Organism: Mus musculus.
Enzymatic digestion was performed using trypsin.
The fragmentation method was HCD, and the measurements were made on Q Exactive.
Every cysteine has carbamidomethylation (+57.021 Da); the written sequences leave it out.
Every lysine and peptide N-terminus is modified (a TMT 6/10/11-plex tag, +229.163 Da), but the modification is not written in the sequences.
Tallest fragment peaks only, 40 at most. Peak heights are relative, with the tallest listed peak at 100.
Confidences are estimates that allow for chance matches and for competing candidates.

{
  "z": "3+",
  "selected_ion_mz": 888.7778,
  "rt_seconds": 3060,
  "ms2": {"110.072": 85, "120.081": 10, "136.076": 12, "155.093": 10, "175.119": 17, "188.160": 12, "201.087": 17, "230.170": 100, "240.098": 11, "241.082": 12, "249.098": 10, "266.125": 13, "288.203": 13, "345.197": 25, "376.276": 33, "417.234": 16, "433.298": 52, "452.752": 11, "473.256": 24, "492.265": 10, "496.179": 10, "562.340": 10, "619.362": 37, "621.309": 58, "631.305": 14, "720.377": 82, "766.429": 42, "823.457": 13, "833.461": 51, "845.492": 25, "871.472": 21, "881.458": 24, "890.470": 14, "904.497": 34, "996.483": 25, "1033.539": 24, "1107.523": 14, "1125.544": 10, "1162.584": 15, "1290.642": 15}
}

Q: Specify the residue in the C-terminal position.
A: K = lysine.

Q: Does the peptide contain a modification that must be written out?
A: The answer is no.

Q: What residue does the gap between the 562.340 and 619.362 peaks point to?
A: With a residue mass of 57.021, glycine (G) matches the gap of 57.022.

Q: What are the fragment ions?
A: 376.276 [y1], 433.298 [y2], 562.340 [y3], 619.362 [y4], 766.429 [y5], 881.458 [y6], 996.483 [y7], 631.305 [y9++], 345.197 [b1], 492.265 [b2], 621.309 [b3], 720.377 [b4], 833.461 [b5], 904.497 [b6], 1033.539 [b7], 1162.584 [b8], 1290.642 [b9], 1107.523 [y8-NH3], 201.087 [internal AE], 266.125 [internal HQ], 496.179 [internal HQDD], 110.072 [Imm-H], 120.081 [Imm-F], 230.170 [tag ion]

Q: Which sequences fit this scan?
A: DFEVIAEEQIHQDDFGEGK - high, 99%

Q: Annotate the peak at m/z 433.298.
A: m/z 433.298 is due to y2, that is, the last 2 residues (GK), charge 1+.